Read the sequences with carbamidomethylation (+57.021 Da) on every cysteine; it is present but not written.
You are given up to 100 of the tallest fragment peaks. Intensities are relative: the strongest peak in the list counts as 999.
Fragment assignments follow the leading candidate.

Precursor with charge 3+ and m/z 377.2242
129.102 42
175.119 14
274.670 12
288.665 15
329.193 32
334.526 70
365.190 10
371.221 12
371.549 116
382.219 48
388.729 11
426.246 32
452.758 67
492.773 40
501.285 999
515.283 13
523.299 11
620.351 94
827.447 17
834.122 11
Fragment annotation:
175.119 y1
329.193 y3
426.246 y4
523.299 y5
620.351 y6
388.729 y7++
452.758 y8++
501.285 y9++
334.526 y9+++
492.773 y9-NH3++
371.221 prec-H2O+++
371.549 prec-NH3+++
382.219 int(PQR)
Peptide call: KPQRPPPPGR [99%]
Modified residues: none
Calculated mass: 1128.6516 Da
Share of listed intensity explained: 93%
Cleavages seen: 8 of 9
Protein: Basic salivary proline-rich protein 3 (PRB3, Q04118)
Residues: 298-307
Organism: Homo sapiens
Neutral mass: 1128.651 Da
Order not fixed by the main ion series: P8-G9

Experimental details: The sample comes from Homo sapiens. Peptides were fragmented with HCD.